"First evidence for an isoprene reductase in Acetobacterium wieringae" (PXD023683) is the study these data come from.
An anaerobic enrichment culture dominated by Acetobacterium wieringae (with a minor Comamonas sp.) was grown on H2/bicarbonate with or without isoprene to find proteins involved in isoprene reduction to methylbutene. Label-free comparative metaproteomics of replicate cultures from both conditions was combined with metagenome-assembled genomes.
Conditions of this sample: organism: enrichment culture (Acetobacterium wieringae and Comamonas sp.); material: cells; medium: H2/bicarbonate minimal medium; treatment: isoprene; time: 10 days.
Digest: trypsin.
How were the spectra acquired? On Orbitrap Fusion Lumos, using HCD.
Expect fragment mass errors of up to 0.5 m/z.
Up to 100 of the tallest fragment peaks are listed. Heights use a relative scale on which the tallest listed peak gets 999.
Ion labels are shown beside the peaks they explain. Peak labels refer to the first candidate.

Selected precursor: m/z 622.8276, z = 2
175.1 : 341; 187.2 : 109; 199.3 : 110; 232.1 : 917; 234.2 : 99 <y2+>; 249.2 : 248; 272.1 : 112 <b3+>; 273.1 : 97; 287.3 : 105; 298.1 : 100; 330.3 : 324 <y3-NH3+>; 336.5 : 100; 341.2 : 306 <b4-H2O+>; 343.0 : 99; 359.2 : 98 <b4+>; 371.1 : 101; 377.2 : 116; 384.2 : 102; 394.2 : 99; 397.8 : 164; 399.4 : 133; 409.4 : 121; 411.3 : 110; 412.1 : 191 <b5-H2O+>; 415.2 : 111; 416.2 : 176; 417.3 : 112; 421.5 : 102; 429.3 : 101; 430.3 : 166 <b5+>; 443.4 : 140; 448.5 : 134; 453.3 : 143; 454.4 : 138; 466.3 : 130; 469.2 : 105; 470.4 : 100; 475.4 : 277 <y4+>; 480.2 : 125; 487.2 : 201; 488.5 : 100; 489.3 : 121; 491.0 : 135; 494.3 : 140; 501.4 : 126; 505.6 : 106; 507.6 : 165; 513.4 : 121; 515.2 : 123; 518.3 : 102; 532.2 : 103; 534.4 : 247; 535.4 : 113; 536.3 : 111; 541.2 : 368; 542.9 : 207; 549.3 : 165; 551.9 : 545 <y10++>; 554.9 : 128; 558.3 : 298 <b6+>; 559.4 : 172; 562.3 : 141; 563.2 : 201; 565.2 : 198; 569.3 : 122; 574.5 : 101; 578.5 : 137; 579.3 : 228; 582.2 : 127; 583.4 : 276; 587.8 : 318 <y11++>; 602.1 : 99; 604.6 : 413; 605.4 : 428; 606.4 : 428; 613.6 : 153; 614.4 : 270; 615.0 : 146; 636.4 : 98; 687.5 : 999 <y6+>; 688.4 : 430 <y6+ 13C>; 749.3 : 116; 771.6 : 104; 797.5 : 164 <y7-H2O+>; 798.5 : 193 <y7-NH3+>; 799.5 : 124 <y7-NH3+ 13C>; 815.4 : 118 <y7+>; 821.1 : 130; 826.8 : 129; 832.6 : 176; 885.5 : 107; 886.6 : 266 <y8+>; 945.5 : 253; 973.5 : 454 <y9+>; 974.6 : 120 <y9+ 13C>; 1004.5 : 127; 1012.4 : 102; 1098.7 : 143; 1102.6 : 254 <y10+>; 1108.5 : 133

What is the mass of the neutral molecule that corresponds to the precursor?
Result 1243.641 Da; calc: (m/z − 1.00728) × 2.

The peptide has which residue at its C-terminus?
It is lysine (K).

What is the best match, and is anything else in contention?
AAESAQPDKLSK, 0.99

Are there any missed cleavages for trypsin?
The sequence shows 1: after K9.

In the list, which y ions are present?
y2, y4, y6, y7, y8, y9, y10 and y11.

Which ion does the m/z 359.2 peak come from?
m/z 359.2 is b4+: the first 4 residues (AAES), charge 1+.

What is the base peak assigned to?
You are looking at y6+ at m/z 687.5, which corresponds to the last 6 residues (PDKLSK), charge 1+.